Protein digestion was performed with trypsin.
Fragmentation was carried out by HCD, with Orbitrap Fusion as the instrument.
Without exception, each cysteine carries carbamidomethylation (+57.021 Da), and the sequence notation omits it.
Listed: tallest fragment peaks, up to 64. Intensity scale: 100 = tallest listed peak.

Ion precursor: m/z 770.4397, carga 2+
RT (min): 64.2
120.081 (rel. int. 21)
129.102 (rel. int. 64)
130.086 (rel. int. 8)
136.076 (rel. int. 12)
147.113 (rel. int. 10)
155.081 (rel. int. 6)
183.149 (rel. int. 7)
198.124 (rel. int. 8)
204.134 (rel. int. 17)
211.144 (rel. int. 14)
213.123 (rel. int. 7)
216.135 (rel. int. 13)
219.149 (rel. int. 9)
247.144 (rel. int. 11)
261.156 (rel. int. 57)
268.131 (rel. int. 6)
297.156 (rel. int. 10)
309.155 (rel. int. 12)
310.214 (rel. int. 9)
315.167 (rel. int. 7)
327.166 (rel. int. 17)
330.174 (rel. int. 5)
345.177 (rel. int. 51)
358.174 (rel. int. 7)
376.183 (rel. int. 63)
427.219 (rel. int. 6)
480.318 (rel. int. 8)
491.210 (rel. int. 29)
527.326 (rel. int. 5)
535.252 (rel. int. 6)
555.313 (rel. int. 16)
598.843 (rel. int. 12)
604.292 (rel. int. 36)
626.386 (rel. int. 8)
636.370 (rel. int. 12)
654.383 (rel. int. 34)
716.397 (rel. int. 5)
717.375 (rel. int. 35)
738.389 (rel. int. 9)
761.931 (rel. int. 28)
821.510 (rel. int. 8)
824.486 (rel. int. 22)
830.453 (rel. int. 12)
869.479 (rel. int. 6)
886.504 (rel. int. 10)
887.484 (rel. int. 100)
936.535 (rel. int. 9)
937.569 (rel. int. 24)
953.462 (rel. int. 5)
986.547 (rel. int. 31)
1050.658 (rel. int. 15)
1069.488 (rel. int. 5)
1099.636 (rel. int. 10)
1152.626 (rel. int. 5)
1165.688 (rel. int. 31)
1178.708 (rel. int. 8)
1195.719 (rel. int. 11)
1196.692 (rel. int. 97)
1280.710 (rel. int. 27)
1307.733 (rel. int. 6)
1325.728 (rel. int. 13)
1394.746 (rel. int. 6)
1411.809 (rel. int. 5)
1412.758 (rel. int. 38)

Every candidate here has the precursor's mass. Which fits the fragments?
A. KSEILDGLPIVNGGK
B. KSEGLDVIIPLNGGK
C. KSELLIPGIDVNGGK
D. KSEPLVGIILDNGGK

(D)

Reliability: 0.99
Assigned peaks: 129.102 is y1-H2O, 130.086 is y1-NH3, 147.113 is y1, 198.124 is b2-H2O, 204.134 is y2, 216.135 is b2, 261.156 is y3, 310.214 is internal PLV, 327.166 is b3-H2O, 345.177 is b3, 358.174 is y4-NH3, 427.219 is internal SEPL, 480.318 is internal PLVGI, 555.313 is b5, 626.386 is a6, 636.370 is b6-H2O, 654.383 is b6, 716.397 is y7, 761.931 is prec-NH3(2+), 824.486 is b8, 869.479 is y9-NH3, 886.504 is y9, 937.569 is b9, 1050.658 is b10, 1165.688 is b11, 1195.719 is y12, 1307.733 is y13-NH3, 1394.746 is y14-NH3